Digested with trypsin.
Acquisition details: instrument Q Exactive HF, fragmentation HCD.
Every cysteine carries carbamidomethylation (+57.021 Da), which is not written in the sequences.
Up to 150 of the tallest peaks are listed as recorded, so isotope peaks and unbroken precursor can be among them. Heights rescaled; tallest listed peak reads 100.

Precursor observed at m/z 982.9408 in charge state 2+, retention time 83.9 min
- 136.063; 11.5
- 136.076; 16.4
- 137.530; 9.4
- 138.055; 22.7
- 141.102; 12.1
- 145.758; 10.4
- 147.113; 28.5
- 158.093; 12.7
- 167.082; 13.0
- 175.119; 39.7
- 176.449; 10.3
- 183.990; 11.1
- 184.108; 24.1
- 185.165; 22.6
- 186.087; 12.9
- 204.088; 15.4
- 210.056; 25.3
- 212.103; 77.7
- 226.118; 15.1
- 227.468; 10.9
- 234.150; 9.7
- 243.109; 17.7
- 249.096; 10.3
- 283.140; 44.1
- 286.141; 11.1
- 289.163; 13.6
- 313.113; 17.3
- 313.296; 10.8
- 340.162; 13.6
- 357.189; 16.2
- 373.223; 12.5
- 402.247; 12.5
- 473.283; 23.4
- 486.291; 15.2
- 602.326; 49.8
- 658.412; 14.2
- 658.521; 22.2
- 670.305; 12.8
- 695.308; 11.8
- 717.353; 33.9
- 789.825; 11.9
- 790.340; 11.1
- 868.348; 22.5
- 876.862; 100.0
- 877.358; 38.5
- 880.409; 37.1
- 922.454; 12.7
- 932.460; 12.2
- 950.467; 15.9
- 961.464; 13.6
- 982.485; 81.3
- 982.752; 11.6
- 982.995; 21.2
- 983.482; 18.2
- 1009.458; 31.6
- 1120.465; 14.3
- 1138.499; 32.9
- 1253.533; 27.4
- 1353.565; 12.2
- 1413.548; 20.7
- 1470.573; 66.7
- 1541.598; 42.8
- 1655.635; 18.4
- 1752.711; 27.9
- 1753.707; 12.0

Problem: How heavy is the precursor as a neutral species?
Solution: It comes to 1963.867 Da, via (m/z − 1.00728) × 2.

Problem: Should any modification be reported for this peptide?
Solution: No, none.

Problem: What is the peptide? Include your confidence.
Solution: IVPNAGCDEEYDEALNR (0.99)

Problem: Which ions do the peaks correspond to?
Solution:
imm Y: 136.076
y1-NH3: 158.093
y1: 175.119
int(PN-CO): 184.108
a2: 185.165
int(NA): 186.087
int(PN): 212.103
int(NAG): 243.109
int(PNA): 283.140
y2: 289.163
int(PNAG): 340.162
y3: 402.247
y4: 473.283
y5: 602.326
b7-NH3: 695.308
y6: 717.353
y15-NH3++: 868.348
y15++: 876.862
y15++ isotope: 877.358
y7: 880.409
y8: 1009.458
y9: 1138.499
y10: 1253.533
y11: 1413.548
y12: 1470.573
y13: 1541.598
y14: 1655.635
y15: 1752.711
y15 isotope: 1753.707

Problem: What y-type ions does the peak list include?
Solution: y1, y2, y3, y4, y5, y6, y7, y8, y9, y10, y11, y12, y13, y14 and y15.

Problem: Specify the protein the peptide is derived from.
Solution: DNA mismatch repair protein (msh-6, Q9N3T8, Caenorhabditis elegans), residues 762 to 778.

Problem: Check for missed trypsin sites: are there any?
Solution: Count: 0.